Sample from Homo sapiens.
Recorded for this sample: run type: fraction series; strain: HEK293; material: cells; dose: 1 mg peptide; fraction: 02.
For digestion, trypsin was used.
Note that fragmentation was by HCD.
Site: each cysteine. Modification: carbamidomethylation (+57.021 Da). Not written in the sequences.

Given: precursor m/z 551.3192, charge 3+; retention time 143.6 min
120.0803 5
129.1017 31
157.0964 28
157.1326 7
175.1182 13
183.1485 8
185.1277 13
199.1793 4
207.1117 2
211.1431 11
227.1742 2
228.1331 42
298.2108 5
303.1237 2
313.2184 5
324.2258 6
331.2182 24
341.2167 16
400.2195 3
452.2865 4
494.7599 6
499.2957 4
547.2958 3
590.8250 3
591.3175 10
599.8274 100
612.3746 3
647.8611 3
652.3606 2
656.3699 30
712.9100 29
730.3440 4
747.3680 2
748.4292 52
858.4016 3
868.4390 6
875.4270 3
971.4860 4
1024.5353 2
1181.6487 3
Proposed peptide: [Carbamyl]-IALLPLLQAETDRR
Assignment confidence: high, 99%
Formula: C72H126N22O22
Theoretical neutral mass: 1650.9417 Da
Mass error: -3.6 ppm
Protein: NADH dehydrogenase [ubiquinone] 1 alpha subcomplex subunit 13 (NDUFA13, Q9P0J0)
Protein positions: 69-82
Taxon: Homo sapiens
Order not shown by the fragments: P5-L6, A9-E10, T11-D12
Peak assignments: 129.1017 a1; 157.0964 b1; 157.1326 internal AL-CO; 175.1182 y1; 183.1485 internal LP-CO; 185.1277 internal AL; 199.1793 internal LL-CO; 211.1431 internal LP; 227.1742 internal LL; 228.1331 b2; 298.2108 internal ALL; 313.2184 a3; 324.2258 internal LLP; 331.2182 y2; 341.2167 b3; 452.2865 internal PLLQ; 494.7599 y8^2+; 547.2958 y4; 590.8250 y10-H2O^2+; 591.3175 y10-NH3^2+; 599.8274 y10^2+; 647.8611 y11-NH3^2+; 652.3606 internal PLLQAE; 656.3699 y11^2+; 712.9100 y12^2+; 730.3440 y6-NH3; 747.3680 y6; 748.4292 y13^2+; 858.4016 y7-NH3; 875.4270 y7; 971.4860 y8-NH3